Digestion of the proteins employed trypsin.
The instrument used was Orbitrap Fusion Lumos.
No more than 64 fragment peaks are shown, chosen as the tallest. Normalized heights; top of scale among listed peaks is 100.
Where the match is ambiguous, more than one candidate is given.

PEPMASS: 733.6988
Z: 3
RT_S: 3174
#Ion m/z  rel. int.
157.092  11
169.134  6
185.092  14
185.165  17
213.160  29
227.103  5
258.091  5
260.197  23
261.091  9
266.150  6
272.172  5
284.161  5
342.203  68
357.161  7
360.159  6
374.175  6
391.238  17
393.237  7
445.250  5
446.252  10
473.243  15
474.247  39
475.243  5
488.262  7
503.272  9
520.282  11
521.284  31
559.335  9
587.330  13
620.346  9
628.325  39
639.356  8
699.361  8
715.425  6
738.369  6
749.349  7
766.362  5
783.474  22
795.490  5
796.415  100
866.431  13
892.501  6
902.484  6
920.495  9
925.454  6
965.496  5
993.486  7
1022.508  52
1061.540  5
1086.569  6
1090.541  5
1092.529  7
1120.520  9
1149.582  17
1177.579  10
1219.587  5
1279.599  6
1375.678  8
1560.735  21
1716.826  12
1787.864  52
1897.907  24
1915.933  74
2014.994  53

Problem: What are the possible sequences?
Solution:
* SPVQARPPSPC(+57.02)PEPAPVC(+57.02)PR: 99%

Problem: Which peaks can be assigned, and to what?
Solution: 185.092 b_2, 227.103 PE internal, 258.091 PC(+57.02) internal, 266.150 b_3-H2O, 272.172 y_2, 284.161 b_3, 357.161 PVC(+57.02) internal, 628.325 y_5, 639.356 b_6, 699.361 y_6, 796.415 y_7, 892.501 a_9, 902.484 b_9-H2O, 920.495 b_9, 925.454 y_8, 1022.508 y_9, 1149.582 a_11, 1177.579 b_11, 1279.599 y_11, 1560.735 y_14, 1716.826 y_15, 1787.864 y_16, 1897.907 y_17-H2O, 1915.933 y_17, 2014.994 y_18

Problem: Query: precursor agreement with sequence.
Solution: Since the calculated m/z is 733.6981, the error works out to +1.0 ppm.